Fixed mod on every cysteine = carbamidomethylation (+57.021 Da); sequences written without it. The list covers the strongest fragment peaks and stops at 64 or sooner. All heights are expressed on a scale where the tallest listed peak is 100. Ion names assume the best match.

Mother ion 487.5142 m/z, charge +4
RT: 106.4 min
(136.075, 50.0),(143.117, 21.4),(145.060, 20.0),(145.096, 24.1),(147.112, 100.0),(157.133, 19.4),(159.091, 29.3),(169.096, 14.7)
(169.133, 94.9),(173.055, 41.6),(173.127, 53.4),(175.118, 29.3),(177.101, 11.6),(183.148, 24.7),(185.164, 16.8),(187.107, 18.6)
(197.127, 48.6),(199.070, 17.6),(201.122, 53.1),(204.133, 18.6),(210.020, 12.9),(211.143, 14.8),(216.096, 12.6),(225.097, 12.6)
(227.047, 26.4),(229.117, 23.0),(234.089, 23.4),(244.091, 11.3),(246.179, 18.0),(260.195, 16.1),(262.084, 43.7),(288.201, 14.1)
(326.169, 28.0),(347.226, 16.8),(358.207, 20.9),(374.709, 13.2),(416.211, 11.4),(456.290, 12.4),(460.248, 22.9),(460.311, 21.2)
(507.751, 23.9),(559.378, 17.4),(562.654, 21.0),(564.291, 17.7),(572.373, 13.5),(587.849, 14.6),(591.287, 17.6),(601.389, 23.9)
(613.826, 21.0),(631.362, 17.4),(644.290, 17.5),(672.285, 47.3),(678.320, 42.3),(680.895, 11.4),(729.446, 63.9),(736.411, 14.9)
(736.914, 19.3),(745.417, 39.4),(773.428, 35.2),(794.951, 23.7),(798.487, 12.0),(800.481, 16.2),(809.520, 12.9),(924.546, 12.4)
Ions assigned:
y1 +K: 147.112
y2 +V: 246.179
y3 +T: 347.226
y4 +L: 460.311
y5 +V: 559.378
y7 +HL: 809.520
y8 +D: 924.546
y10²⁺ +HL: 587.849
y11²⁺ +S: 631.362
y12²⁺ +V: 680.895
y13²⁺ +E: 745.417
y14²⁺ +V: 794.951
y15³⁺ +P: 562.654
b2 +TC: 262.084
y13-H2O²⁺: 736.411
a2: 234.089
int. PVE: 326.169
y13-H2O²⁺ isotope: 736.914
Match: TCPVEVSHLDHLVLTVK
Confidence in the match: 99%
Calculated mass: 1946.0295 Da | Explained intensity: 28% | Bonds covered: 13 of 16 | Taxon: Sparus aurata | Precursor neutral mass: 1946.028 Da | Residues the ladder does not order: T1-C2, H8-L9, H11-L12

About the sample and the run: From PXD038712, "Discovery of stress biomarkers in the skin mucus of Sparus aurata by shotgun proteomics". The analysed material came from Sparus aurata. Cleavage enzyme: trypsin. Data were collected on Q Exactive.